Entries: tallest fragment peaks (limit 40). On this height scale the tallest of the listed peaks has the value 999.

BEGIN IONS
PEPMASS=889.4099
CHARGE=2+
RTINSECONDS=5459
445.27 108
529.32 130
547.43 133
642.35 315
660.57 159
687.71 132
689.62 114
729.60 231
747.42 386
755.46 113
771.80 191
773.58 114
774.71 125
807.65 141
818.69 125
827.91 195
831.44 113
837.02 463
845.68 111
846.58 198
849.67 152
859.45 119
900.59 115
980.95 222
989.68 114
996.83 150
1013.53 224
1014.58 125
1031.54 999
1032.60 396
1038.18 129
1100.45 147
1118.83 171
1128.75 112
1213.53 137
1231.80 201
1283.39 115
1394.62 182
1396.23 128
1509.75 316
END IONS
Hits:
  LASASDDK[Carbamyl]SISLYDYS (0.90)
Modifications: carbamylation on K8 | Calculated monoisotopic mass: 1776.8054 Da | Precursor mass error: -0.1 ppm | Share of listed intensity explained: 56% | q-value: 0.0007 | Neutral mass: 1776.805 Da | Order taken from the database: L1-K8, S9-I10, S11-L12
Ions assigned: y(4)+ = 547.43; y(6)+ = 747.42; b(8)+ = 831.44; b(10)+ = 1031.54; b(12)+ = 1231.80; b(13)+ = 1394.62; b(14)+ = 1509.75; b(15)++ = 837.02; y(4)-H2O+ = 529.32; b(7)-H2O+ = 642.35; b(9)-H2O+ = 900.59; b(10)-H2O+ = 1013.53; y(5)+ or b(7)+ = 660.57; y(9)+ or b(11)+ = 1118.83; b(10)-H2O+ iso1 = 1014.58; b(10)+ iso1 = 1032.60

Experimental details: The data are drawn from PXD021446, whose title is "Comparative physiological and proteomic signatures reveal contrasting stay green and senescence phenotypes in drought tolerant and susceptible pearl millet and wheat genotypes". Species in the dataset: Triticum aestivum and [Pennisetum] glaucum subsp. monodii. Recorded for this sample: extract: total protein, SDS-PAGE pre-fractionated, in-gel tryptic digest. Proteins were subjected to digestion with trypsin. The spectra come from LTQ Orbitrap Elite, and fragmentation was by CID. Fragment tolerance: 0.5 m/z.